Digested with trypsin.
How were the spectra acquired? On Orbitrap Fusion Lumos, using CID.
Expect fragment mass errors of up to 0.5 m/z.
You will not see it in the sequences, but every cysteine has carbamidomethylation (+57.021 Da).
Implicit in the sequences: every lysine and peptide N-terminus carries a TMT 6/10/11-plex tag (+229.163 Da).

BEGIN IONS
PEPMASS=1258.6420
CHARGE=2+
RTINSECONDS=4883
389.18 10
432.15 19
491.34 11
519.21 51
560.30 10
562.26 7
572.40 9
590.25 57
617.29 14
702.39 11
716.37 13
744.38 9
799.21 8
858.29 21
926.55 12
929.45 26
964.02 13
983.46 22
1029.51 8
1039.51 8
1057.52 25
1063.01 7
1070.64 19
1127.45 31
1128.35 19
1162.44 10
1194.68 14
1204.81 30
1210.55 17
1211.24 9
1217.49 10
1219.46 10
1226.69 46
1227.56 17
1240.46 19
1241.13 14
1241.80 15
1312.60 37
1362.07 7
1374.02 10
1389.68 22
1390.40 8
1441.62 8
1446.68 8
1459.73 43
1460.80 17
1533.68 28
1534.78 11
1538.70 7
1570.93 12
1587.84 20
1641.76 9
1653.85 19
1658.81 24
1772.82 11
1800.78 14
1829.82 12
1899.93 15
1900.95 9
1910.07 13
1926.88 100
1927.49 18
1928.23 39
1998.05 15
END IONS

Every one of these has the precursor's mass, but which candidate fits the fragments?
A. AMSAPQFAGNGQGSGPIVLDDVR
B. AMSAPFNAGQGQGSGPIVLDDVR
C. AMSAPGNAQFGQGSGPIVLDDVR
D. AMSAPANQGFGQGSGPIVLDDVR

Which one? C, AMSAPGNAQFGQGSGPIVLDDVR.

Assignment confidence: 0.99
Explained peaks:
1926.88  y19
590.25  b4
519.21  b3
1459.73  y14
1312.60  y13
1127.45  y11
1533.68  b14
929.45  b8
1057.52  b9
1658.81  y16
1389.68  b12
983.46  y9
858.29  b7
1587.84  y15
1070.64  y10
1128.35  y11 M+1
432.15  b2
1460.80  y14 M+1
1899.93  b18
1998.05  y20
617.29  y5
1800.78  b17
716.37  y6
964.02  y19^2
1829.82  y18
926.55  y8
1772.82  y17
491.34  a3
1534.78  b14 M+1
389.18  y3
744.38  b6
1641.76  y16-NH3
1900.95  b18 M+1
572.40  b4-H2O
1441.62  y14-H2O
1446.68  b13
1029.51  a9
1039.51  b9-H2O
562.26  a4